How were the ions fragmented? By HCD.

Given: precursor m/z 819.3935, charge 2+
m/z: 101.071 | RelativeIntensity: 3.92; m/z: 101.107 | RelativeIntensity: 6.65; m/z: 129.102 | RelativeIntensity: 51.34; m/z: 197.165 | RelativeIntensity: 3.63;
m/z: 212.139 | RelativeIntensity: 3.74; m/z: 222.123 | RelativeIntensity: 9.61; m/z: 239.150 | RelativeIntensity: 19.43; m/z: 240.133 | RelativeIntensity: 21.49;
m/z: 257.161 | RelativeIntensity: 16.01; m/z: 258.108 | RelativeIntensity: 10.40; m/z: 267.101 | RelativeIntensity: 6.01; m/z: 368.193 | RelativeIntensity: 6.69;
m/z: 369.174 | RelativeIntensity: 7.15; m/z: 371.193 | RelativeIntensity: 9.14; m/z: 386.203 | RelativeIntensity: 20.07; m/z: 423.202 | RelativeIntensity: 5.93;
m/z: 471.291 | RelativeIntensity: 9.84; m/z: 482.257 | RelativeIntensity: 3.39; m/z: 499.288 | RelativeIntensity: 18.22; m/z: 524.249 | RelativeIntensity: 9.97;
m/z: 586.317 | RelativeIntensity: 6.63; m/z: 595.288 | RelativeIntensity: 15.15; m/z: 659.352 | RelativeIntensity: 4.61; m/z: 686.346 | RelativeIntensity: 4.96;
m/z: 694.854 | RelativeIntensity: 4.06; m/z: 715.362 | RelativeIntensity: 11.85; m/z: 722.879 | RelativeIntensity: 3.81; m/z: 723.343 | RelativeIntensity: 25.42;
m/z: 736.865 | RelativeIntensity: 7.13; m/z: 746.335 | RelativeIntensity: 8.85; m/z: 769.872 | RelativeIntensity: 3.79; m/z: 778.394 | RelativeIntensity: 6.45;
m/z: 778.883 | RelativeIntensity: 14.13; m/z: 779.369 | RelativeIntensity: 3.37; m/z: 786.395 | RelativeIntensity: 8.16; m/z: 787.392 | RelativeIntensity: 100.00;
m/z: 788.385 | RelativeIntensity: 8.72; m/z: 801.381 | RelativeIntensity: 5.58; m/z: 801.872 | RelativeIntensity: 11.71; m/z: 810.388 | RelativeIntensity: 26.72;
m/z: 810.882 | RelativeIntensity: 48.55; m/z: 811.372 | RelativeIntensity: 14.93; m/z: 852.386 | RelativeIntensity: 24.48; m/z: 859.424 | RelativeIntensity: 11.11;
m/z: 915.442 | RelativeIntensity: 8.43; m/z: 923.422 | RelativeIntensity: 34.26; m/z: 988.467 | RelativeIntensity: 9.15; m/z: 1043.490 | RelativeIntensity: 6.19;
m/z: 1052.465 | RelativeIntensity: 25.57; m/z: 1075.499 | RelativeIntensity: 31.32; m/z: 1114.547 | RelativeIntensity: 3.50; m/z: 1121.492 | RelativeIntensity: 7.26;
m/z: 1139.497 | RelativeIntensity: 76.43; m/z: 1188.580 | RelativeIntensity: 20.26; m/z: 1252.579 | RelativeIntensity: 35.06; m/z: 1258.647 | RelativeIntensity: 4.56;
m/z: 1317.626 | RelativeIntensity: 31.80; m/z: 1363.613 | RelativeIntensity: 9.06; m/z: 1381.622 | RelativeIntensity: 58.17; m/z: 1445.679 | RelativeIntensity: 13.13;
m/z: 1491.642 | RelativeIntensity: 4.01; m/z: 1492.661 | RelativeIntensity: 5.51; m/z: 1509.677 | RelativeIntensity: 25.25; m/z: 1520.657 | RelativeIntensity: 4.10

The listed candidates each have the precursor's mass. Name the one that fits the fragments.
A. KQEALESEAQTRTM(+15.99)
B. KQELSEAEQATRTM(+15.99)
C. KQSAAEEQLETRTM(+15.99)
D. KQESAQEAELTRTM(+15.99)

Final answer: B, KQELSEAEQATRTM(+15.99).

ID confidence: 0.99
Annotated peaks:
mz,ion
101.07,immonium Q
101.11,a1
239.15,b2-H2O
240.13,b2-NH3
257.16,b2
258.11,int. QE
267.10,y2
368.19,b3-H2O
369.17,b3-NH3
371.19,int. QEL
386.20,b3
423.20,y3
471.29,a4
482.26,b4-NH3
499.29,b4
524.25,y4
586.32,b5
595.29,y5
686.35,b12^2+
715.36,b6
723.34,y6
736.87,b13^2+
746.34,y13-H2O^2+
786.40,b7
787.39,precursor-CH4SO^2+
788.39,y7-CH4SO
810.39,precursor-H2O^2+
810.88,precursor-NH3^2+
852.39,y7
859.42,y8-CH4SO
915.44,b8
923.42,y8
988.47,y9-CH4SO
1043.49,b9
1052.47,y9
1075.50,y10-CH4SO
1114.55,b10
1121.49,y10-H2O
1139.50,y10
1188.58,y11-CH4SO
1252.58,y11
1317.63,y12-CH4SO
1363.61,y12-H2O
1381.62,y12
1445.68,y13-CH4SO
1492.66,y13-NH3
1509.68,y13